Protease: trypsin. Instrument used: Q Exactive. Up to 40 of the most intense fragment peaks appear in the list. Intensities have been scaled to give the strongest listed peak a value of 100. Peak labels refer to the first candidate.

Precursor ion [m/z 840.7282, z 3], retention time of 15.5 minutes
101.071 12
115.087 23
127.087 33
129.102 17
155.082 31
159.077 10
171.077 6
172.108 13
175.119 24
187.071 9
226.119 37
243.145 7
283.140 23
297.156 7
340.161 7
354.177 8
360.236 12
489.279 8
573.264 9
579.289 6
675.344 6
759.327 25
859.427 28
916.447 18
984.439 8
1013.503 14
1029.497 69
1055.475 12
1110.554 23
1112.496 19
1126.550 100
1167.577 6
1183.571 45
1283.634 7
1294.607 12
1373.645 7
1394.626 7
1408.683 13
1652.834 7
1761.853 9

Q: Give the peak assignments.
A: y1 +R at 175.119, y3 +GK at 360.236, y4 +E at 489.279, y6 +GE at 675.344, y8 +PS at 859.427, y9 +G at 916.447, y10 +P(ox) at 1029.497, y11 +P at 1126.550, y12 +G at 1183.571, y14 +PQ at 1408.683, y19 at 1761.853, b2 +GE at 187.071, b6 at 573.264, b8 +GE at 759.327, b11 +PGA at 984.439, b12 +A at 1055.475, b13 +G at 1112.496, b16 +PQG at 1394.626, y3-17(2+) at 172.108, y13-17 at 1294.607, a2 at 159.077, internal PG-28 at 127.087, internal PG at 155.082, internal P(ox)G at 171.077, internal PQ at 226.119, internal NK at 243.145, internal GPQ at 283.140, internal PGAA at 297.156, internal GPQG at 340.161, internal AGPQ at 354.177, imm(Q) at 101.071

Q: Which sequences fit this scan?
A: GESGNKGEPGAAGPQGPP(ox)GPSGEEGKR, strong / GESGNKGEPGAAGPQGP(ox)PGPSGEEGKR, very weak

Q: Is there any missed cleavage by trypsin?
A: Cleavage did not occur after K6 and K26; the total is 2.

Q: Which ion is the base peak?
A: At m/z 1126.550 the ion is y11, which denotes the last 11 residues (PPGPSGEEGKR), charge 1+.

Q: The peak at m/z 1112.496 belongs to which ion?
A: mz=1112.496; ion=b13; description=the first 13 residues (GESGNKGEPGAAG), charge 1+